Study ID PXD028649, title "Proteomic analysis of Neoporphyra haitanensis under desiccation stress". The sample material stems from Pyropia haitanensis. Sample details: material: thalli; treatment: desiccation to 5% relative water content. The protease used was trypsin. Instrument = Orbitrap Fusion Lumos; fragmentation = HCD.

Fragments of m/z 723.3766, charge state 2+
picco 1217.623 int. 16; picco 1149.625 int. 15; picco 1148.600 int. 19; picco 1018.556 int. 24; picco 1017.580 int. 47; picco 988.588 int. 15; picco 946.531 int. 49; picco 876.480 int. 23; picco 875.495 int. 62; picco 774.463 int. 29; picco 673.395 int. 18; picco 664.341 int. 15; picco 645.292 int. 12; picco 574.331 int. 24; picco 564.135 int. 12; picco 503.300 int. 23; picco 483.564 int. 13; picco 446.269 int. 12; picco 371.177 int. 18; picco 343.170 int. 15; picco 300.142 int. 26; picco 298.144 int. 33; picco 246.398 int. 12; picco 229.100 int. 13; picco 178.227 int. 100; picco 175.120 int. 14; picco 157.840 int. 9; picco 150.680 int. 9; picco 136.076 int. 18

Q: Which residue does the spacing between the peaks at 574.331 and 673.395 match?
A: The spacing comes out at 99.064. That corresponds to valine (V), residue mass 99.068.

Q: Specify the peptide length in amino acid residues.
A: It has 15 residues.

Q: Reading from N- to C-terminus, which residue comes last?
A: R (arginine).

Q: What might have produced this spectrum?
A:
1. (ac)-SAPMAATTVAGAVTR (high)

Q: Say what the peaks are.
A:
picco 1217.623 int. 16 none; picco 1149.625 int. 15 none; picco 1148.600 int. 19 y12; picco 1018.556 int. 24 none; picco 1017.580 int. 47 y11; picco 988.588 int. 15 none; picco 946.531 int. 49 y10; picco 876.480 int. 23 none; picco 875.495 int. 62 y9; picco 774.463 int. 29 none; picco 673.395 int. 18 y7; picco 664.341 int. 15 none; picco 645.292 int. 12 none; picco 574.331 int. 24 y6; picco 564.135 int. 12 none; picco 503.300 int. 23 y5; picco 483.564 int. 13 none; picco 446.269 int. 12 y4; picco 371.177 int. 18 int. APMA; picco 343.170 int. 15 none; picco 300.142 int. 26 none; picco 298.144 int. 33 b3; picco 246.398 int. 12 none; picco 229.100 int. 13 int. PM; picco 178.227 int. 100 none; picco 175.120 int. 14 y1; picco 157.840 int. 9 none; picco 150.680 int. 9 none; picco 136.076 int. 18 none

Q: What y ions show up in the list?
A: y1, y4, y5, y6, y7, y9, y10, y11 and y12.